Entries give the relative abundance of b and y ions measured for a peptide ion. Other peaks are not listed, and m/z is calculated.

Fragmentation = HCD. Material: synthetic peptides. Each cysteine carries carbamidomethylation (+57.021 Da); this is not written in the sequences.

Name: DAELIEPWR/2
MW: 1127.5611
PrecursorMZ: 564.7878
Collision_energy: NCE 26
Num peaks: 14
187.071 38 b2
316.114 81 b3
350.692 1 y5++
361.198 1 y2
407.235 2 y6++
429.198 44 b4
458.251 54 y3
471.756 2 y7++
542.282 10 b5
587.294 86 y4
671.325 3 b6
700.378 100 y5
813.462 54 y6
942.504 16 y7

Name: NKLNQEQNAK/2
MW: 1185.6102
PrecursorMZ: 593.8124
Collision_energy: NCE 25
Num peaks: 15
147.113 27 y1
218.150 8 y2
243.145 35 b2
332.193 6 y3
356.229 31 b3
460.251 8 y4
520.760 6 b9++
536.791 31 y9++
589.294 23 y5
717.353 15 y6
727.373 6 b6
831.396 73 y7
855.432 6 b7
944.480 100 y8
1040.512 19 b9

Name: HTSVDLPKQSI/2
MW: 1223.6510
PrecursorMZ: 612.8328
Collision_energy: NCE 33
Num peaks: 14
110.071 100 imm H
132.102 23 y1
219.134 11 y2
239.114 94 b2
347.193 18 y3
475.287 17 y4
503.769 14 b9++
540.241 48 b5
572.340 72 y5
653.325 82 b6
685.424 20 y6
878.473 15 b8
986.552 24 y9
1087.599 25 y10

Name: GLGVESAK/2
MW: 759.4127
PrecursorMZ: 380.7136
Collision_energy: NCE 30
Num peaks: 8
147.113 20 y1
171.113 21 b2
218.150 13 y2
228.134 6 b3
305.182 22 y3
434.225 18 y4
533.293 8 y5
590.314 100 y6

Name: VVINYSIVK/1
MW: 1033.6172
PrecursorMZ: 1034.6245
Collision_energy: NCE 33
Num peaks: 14
147.113 67 y1
199.144 83 b2
246.181 38 y2
312.228 42 b3
359.265 31 y3
426.271 76 b4
446.297 100 y4
589.334 71 b5
609.361 59 y5
676.366 57 b6
723.404 62 y6
789.451 20 b7
836.488 47 y7
935.556 9 y8

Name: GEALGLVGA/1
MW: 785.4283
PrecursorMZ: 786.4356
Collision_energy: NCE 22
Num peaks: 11
246.145 2 y3
258.108 3 b3
359.229 4 y4
371.193 4 b4
416.250 9 y5
428.214 7 b5
529.334 7 y6
541.298 52 b6
600.372 5 y7
640.366 100 b7
697.388 17 b8